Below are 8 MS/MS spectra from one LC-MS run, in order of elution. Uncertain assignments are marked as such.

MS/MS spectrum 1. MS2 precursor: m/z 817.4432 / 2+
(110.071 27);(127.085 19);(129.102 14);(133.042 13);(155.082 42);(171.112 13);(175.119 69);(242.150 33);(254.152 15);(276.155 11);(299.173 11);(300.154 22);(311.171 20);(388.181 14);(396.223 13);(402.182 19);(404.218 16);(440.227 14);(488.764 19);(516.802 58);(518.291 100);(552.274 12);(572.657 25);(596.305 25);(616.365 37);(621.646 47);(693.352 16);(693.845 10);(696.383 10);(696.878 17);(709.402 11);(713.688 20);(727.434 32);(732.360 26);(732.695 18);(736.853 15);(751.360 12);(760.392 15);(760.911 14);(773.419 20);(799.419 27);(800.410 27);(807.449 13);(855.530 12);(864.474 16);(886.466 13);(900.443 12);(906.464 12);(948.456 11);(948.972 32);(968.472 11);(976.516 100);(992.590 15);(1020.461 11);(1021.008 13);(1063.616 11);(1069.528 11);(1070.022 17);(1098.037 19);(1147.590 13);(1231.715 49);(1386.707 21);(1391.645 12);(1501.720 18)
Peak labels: {"276.155": "y2", "404.218": "y4", "727.434": "y7", "855.530": "y8", "992.590": "y9", "1063.616": "y10", "1231.715": "y12", "616.365": "y12²⁺", "696.383": "y13²⁺", "760.392": "y15²⁺", "171.112": "b2", "242.150": "b3", "402.182": "b4", "906.464": "b9", "129.102": "y1-H2O", "110.071": "imm. H", "133.042": "imm. C(cam)"}
Peptide call: IGAC[+57.0215]PAAHKPLLGAEK at M+1 - high, 99%
Chemical formula: C72H121N21O20S | Calculated monoisotopic mass: 1631.8817 Da | Protein's organism: Bos taurus

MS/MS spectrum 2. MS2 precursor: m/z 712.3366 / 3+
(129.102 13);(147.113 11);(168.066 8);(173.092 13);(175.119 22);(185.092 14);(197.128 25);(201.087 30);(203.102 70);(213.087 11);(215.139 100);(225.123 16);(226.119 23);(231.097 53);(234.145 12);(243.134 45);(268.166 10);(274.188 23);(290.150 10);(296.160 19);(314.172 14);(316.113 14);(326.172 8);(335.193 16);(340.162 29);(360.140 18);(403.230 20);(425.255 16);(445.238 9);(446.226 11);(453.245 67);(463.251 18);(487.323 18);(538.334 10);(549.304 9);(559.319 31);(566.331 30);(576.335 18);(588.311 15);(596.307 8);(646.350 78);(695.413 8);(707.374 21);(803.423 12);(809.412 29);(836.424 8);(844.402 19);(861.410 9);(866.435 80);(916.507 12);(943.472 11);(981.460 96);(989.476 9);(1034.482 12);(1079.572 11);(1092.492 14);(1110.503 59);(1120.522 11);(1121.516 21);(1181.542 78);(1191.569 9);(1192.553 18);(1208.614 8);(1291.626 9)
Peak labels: {"147.113": "y1", "234.145": "y2", "335.193": "y3", "463.251": "y4", "576.335": "y5", "707.374": "y6", "836.424": "y7", "1034.482": "y9", "1121.516": "y10", "1192.553": "y11", "1291.626": "y12", "231.097": "b2", "360.140": "b3", "844.402": "b7", "943.472": "b8", "129.102": "y1-H2O", "445.238": "y4-H2O", "446.226": "y4-NH3", "213.087": "b2-H2O", "1181.542": "b11-NH3", "203.102": "a2"}
Peptide call: TEELNKEVASN[-17.0265]TEMIQTSK - low, 40%

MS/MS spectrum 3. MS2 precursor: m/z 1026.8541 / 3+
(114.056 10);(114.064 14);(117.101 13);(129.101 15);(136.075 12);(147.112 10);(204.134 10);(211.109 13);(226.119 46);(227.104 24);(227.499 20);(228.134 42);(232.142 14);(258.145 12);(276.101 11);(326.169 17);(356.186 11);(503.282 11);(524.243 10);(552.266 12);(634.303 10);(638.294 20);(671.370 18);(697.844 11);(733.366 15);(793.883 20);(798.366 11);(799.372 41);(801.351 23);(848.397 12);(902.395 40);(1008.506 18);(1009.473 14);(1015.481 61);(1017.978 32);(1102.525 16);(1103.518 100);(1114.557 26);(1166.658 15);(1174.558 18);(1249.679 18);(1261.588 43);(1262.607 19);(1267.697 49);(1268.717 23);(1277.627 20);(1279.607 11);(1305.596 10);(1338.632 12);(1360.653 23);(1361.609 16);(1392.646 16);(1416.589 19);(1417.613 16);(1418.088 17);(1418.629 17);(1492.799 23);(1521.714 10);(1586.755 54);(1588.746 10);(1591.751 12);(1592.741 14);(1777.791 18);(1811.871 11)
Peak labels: {"147.112": "y1", "204.134": "y2", "503.282": "y5", "733.366": "y7", "848.397": "y8", "1103.518": "y11", "552.266": "y11²⁺", "1174.558": "y12", "1261.588": "y13", "1360.653": "y14", "1586.755": "y16", "793.883": "y16²⁺", "1811.871": "y18", "1166.658": "b13", "1267.697": "b14", "1492.799": "b16", "129.101": "y1-H2O", "902.395": "y9-NH3", "226.119": "b3-NH3", "1249.679": "b14-H2O", "228.134": "int VAG", "258.145": "int GSI", "326.169": "int PEV"}
Peptide call: GGKPGLTVAGSIQTPQPEVSAPSAN[+0.9840]TEGLEGK - fairly high, 90%
Chemical formula: C131H216N36O49 | Calculated monoisotopic mass: 3077.5517 Da | Protein's organism: Bos taurus

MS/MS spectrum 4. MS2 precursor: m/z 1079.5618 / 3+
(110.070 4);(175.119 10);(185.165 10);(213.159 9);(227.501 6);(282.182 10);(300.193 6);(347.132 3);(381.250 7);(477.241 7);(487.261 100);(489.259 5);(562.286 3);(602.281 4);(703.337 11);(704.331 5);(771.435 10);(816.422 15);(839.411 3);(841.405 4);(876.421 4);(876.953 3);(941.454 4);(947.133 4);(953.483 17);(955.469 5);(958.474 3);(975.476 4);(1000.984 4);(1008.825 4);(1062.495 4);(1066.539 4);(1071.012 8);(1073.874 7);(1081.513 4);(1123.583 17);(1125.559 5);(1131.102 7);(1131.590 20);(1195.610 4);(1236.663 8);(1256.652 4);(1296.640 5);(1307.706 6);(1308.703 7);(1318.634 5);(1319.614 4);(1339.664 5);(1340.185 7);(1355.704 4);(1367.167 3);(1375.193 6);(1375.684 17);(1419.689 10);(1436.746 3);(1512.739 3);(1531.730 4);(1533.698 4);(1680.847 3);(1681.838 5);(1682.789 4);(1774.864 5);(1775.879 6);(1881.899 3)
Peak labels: {"175.119": "y1", "487.261": "y4", "602.281": "y5", "703.337": "y6", "816.422": "y7", "953.483": "y8", "477.241": "y8²⁺", "1066.539": "y9", "1123.583": "y10", "562.286": "y10²⁺", "1236.663": "y11", "1307.706": "y12", "1436.746": "y13", "1681.838": "y16", "841.405": "y16²⁺", "876.953": "y17²⁺", "1881.899": "y18", "941.454": "y18²⁺", "1131.590": "y22²⁺", "1195.610": "y23²⁺", "1339.664": "y26²⁺", "1419.689": "y27²⁺", "1512.739": "y29²⁺", "1008.825": "y29³⁺", "213.159": "b2", "300.193": "b3", "975.476": "b9", "1256.652": "b12", "1355.704": "b13", "1000.984": "b20²⁺", "1375.684": "b27²⁺", "1531.730": "b30²⁺", "282.182": "b3-H2O", "381.250": "b4-H2O", "958.474": "b9-NH3", "1125.559": "b11-H2O", "1367.167": "b27-NH3²⁺", "185.165": "a2", "1073.874": "prec-NH3³⁺", "110.070": "imm. H", "1308.703": "y12 iso1"}
Peptide call: VLSVC[+57.0215]SSNKPAIVEAGGMQ[+0.9840]ALGLHLTDPSQR - fairly high, 85%
Chemical formula: C137H230N40O46S2 | Calculated monoisotopic mass: 3235.6329 Da | Protein's organism: Bos taurus

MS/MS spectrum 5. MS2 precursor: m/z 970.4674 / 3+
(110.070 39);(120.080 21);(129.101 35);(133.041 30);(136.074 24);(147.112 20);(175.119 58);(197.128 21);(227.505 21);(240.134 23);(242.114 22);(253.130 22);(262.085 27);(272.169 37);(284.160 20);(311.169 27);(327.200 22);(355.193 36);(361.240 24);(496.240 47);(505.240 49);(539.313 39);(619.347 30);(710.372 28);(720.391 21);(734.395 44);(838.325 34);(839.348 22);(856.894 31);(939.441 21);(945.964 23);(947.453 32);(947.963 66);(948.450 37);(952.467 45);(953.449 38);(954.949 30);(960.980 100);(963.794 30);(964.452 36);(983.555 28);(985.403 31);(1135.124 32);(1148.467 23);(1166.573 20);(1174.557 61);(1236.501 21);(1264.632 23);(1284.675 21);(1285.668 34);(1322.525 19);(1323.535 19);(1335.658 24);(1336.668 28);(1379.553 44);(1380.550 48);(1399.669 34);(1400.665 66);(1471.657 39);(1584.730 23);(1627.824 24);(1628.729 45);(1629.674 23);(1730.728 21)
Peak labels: {"147.112": "y1", "361.240": "y3", "1628.729": "y13", "1174.557": "y20²⁺", "129.101": "y1-H2O", "856.894": "y14-NH3²⁺", "284.160": "b3-H2O", "964.452": "prec-NH3³⁺", "110.070": "imm. H", "120.080": "imm. F"}
Peptide call: ISTC[+57.0215]VPGTLHITPNTEQC[+57.0215]EDFFLTK at M+1 - low, 60%

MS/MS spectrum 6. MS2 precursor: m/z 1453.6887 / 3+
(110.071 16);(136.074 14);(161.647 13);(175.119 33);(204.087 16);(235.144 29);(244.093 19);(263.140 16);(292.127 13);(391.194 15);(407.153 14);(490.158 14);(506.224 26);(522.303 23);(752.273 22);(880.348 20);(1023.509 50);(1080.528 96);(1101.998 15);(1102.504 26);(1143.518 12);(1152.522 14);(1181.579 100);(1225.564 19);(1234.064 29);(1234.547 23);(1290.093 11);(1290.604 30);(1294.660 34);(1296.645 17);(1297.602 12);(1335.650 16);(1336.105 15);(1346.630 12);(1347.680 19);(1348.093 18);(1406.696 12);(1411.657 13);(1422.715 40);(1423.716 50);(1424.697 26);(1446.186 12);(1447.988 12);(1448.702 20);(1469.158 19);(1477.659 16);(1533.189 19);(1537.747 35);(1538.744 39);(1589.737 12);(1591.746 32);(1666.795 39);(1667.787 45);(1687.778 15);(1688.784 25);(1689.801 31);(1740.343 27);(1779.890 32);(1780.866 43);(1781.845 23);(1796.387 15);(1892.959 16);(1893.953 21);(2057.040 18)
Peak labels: {"175.119": "y1", "522.303": "y4", "1023.509": "y9", "1080.528": "y10", "1181.579": "y11", "1294.660": "y12", "1422.715": "y13", "1537.747": "y14", "1666.795": "y15", "1779.890": "y16", "1892.959": "y17", "1335.650": "y24²⁺", "1591.746": "y28²⁺", "1740.343": "y31²⁺", "263.140": "b2", "391.194": "b3", "506.224": "b4", "880.348": "b7", "1477.659": "b12", "1689.801": "b14", "1101.998": "b19²⁺", "1152.522": "b20²⁺", "1234.064": "b21²⁺", "1290.604": "b22²⁺", "1411.657": "b24²⁺", "1469.158": "b25²⁺", "1533.189": "b26²⁺", "1589.737": "b27²⁺", "1143.518": "b20-H2O²⁺", "235.144": "a2", "1447.988": "prec-NH3³⁺", "244.093": "int QD", "292.127": "int YQ", "407.153": "int YQD", "490.158": "int QDMD", "110.071": "imm. H", "136.074": "imm. Y", "1102.504": "b19²⁺ iso1", "1423.716": "y13 iso1", "1538.744": "y14 iso1", "1667.787": "y15 iso1", "1893.953": "y17 iso1"}
Peptide call: VYQDMDQPLSHYLVSSSHN[+0.9840]TYLLEDQLTGPSSTEAYIR - fairly high, 95%
Chemical formula: C191H288N48O67S | Calculated monoisotopic mass: 4358.0325 Da | Protein's organism: Bos taurus

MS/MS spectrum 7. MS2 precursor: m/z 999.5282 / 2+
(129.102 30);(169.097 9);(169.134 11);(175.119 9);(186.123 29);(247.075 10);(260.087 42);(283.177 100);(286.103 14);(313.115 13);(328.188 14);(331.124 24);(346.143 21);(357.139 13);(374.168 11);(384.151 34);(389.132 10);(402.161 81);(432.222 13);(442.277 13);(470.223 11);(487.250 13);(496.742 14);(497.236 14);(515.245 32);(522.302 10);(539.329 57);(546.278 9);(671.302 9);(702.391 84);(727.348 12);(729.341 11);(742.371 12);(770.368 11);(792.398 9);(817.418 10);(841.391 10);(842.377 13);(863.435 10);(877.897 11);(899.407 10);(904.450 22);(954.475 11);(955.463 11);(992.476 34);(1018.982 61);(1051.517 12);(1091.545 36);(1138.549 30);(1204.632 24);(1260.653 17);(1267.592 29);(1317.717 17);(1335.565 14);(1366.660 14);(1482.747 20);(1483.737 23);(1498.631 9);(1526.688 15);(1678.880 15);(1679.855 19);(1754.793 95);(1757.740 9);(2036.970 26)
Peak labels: {"169.097": "b2", "955.463": "b12", "1267.592": "b16", "1366.660": "b17", "129.102": "y1-H2O"}
Peptide call: APASGASAAAAEPAGSVERAKK at M+1 - very low, 35% / GSHGPLLPLPSRYRM[+15.9949]GSR at M+1 - very low, 15%
The fragments do not clearly separate these candidates.

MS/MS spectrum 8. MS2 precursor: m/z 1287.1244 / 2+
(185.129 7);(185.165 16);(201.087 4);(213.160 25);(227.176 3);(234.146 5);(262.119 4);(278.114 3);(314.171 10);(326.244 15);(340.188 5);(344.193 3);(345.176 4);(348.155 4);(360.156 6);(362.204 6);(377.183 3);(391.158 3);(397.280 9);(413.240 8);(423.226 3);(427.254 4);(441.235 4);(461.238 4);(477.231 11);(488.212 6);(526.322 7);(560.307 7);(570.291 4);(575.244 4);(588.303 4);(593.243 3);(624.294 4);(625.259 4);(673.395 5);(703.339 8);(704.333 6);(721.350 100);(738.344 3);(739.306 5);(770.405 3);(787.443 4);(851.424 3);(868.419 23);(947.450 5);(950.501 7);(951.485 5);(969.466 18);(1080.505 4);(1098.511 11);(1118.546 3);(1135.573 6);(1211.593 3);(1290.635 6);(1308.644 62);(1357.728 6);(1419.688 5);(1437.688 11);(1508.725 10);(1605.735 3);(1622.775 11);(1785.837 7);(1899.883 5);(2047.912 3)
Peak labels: {"234.146": "y2", "362.204": "y3", "477.231": "y4", "624.294": "y5", "721.350": "y6", "868.419": "y7", "969.466": "y8", "1098.511": "y9", "1211.593": "y10", "1308.644": "y11", "1437.688": "y12", "1508.725": "y13", "1622.775": "y14", "1785.837": "y15", "1899.883": "y16", "213.160": "b2", "326.244": "b3", "397.280": "b4", "526.322": "b5", "673.395": "b6", "787.443": "b7", "950.501": "b8", "1135.573": "b10", "344.193": "y3-H2O", "345.176": "y3-NH3", "703.339": "y6-H2O", "704.333": "y6-NH3", "1080.505": "y9-H2O", "1290.635": "y11-H2O", "1419.688": "y12-H2O", "1605.735": "y14-NH3", "770.405": "b7-NH3", "1118.546": "b10-NH3", "185.165": "a2", "185.129": "int LA", "201.087": "int AE", "227.176": "int IL", "262.119": "int FN", "278.114": "int NY", "314.171": "int LAE", "340.188": "int EPL", "348.155": "int AEF", "360.156": "int PFD", "391.158": "int EFN", "427.254": "int ILAE", "441.235": "int PLET", "461.238": "int LAEF", "488.212": "int PFDQ", "575.244": "int PFDQS", "588.303": "int PLETF"}
Peptide call: VILAEFNYNAEPLETFPFDQSK at M+1 - fairly high, 90%
Chemical formula: C120H174N26O37 | Calculated monoisotopic mass: 2571.2533 Da

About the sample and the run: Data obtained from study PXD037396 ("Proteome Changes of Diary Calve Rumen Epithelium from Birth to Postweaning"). The biological material was derived from Bos taurus. Recorded for this sample: strain: Holstein; material: rumen epithelium. The peptides result from digestion with trypsin. Instrument used: Q Exactive HF. Fragmentation used: HCD.